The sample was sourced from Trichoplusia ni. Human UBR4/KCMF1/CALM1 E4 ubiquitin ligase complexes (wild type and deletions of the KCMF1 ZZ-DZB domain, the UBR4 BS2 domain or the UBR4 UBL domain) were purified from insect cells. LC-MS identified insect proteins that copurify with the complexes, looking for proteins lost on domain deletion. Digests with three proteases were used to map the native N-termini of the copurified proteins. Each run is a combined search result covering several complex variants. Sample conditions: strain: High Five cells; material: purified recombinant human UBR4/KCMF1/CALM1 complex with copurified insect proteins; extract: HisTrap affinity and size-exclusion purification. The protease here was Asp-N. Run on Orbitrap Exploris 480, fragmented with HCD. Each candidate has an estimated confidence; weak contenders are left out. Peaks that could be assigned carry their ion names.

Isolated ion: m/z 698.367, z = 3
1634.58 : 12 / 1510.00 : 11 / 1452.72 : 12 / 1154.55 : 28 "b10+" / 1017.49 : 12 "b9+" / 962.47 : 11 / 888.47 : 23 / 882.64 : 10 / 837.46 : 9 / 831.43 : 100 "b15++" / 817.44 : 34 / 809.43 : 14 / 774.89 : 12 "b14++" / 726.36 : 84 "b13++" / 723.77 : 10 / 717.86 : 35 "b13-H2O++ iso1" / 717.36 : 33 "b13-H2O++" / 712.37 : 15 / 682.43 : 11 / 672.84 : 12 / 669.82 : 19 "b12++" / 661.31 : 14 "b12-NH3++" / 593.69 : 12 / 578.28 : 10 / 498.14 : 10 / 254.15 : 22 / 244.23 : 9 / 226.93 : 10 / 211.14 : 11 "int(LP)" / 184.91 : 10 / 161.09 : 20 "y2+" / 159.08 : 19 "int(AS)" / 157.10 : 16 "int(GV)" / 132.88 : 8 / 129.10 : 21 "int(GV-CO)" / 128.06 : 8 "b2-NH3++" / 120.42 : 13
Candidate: DRGVNWAAFHPSLPLIASAA - 90%
Modifications: none
Formula: C96H145N27O26
Matched intensity: 60%
Bond coverage: 7 of 19
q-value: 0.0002
Precursor neutral mass: 2092.079 Da
Stretches of unproven order: D1-F9, P11-S12, I16-S18